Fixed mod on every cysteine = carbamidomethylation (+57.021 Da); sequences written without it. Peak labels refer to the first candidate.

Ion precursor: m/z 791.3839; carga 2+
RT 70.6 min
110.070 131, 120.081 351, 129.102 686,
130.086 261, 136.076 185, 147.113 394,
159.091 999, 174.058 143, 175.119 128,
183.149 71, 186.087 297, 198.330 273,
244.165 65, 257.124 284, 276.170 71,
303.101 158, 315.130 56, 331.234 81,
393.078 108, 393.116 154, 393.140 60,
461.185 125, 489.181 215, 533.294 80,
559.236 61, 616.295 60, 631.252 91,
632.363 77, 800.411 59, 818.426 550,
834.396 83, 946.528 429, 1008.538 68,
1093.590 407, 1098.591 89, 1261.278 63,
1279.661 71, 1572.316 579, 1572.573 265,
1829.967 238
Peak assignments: 120.08 (Imm-F), 129.10 (y1-H2O), 130.09 (y1-NH3), 147.11 (y1), 159.09 (Imm-W), 174.06 (b1), 276.17 (int FK), 303.10 (b2), 331.23 (y3), 461.19 (a3), 489.18 (b3), 533.29 (y5), 632.36 (y6), 800.41 (y8-H2O), 818.43 (y8), 946.53 (y9), 1093.59 (y10), 1279.66 (y11)
Call: (+42.01)-MEWFKGEVSDAIK
Match confidence: 99%
Formula: C72H108N16O22S
Mass error: -0.8 ppm
Protein: UBX domain-containing protein 4 (A0A3Q0KDE0)
Organism: Schistosoma mansoni

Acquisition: Sampled organism(s): Schistosoma mansoni. Sample details: material: esophageal fragment; time: adult, 45 days after mouse infection. Protease: trypsin.